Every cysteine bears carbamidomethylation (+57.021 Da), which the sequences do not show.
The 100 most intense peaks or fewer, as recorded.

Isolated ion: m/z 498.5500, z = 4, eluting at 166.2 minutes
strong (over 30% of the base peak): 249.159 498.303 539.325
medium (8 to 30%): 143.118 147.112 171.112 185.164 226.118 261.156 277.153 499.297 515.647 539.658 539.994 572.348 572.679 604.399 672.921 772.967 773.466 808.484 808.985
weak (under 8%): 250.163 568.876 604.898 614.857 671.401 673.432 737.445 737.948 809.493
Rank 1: YLVAAEHAGLRPLLLLNK
Conf.: 50%
Alternative assignments: YLVAAEHAGIRPLLLLNK - 50%
The sequence fits with Ile and with Leu.
Observed mass: 1990.171 Da
What each peak is, assuming the first: 147.112 = y(1) +K; 261.156 = y(2) +N; 568.876 = y(10)++; 604.399 = y(11)++ +A; 672.921 = y(12)++ +H; 737.445 = y(13)++ +E; 772.967 = y(14)++ +A; 515.647 = y(14)+++; 808.484 = y(15)++ +A; 539.325 = y(15)+++; 572.348 = y(16)+++ +V; 277.153 = b(2) +YL; 249.159 = a(2); 143.118 = internal VA-CO; 171.112 = internal VA; 250.163 = a(2) isotope; 539.658 = y(15)+++ isotope; 539.994 = y(15)+++ 2nd isotope; 572.679 = y(16)+++ isotope; 604.898 = y(11)++ isotope; 737.948 = y(13)++ isotope; 773.466 = y(14)++ isotope; 808.985 = y(15)++ isotope; 809.493 = y(15)++ 2nd isotope

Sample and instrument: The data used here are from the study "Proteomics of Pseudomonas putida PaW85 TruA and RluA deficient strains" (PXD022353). Derived from Pseudomonas putida KT2440. The sample: strain: PaW85 (KT2440 isogenic); material: whole cells; genotype: rluA deletion; medium: M9 glucose + casamino acids; time: mid-log phase. Proteins were cut into peptides with trypsin. Instrument for these spectra: LTQ Orbitrap XL.